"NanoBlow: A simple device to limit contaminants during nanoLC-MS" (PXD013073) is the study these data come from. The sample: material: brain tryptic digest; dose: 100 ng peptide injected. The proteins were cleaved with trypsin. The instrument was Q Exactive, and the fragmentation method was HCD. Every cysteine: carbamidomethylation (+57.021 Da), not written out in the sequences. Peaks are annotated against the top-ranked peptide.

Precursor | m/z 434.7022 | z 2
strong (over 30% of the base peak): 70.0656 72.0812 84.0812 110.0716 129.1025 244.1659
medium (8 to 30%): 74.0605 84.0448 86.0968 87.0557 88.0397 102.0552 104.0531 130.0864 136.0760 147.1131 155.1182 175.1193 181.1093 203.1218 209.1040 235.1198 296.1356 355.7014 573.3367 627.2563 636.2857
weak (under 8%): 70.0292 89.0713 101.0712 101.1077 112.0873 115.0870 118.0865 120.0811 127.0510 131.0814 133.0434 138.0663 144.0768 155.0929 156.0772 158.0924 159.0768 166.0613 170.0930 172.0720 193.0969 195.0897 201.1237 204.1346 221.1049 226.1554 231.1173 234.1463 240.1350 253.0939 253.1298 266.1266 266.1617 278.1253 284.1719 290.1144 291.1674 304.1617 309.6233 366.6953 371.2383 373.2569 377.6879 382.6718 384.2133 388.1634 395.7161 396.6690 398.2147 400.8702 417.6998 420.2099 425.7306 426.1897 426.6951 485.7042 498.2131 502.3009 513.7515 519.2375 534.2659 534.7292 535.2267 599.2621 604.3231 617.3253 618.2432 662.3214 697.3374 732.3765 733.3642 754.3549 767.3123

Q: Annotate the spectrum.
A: y1 +K at 147.1131, y2 +H at 284.1719, y4 +SY at 534.2659, y5 +Y at 697.3374, y6 +G at 754.3549, b2 +NG at 172.0720, y1-H2O at 129.1025, y1-NH3 at 130.0864, y2-H2O at 266.1617, a1 at 87.0557, a2 at 144.0768, precursor-NH3 2+ at 426.1897, int SYH at 388.1634, immonium K-NH3 at 84.0812, immonium K at 101.1077, immonium H at 110.0716, immonium Y at 136.0760

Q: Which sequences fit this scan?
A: NGYSYHK 99%

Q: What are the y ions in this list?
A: y1, y2, y4, y5 and y6.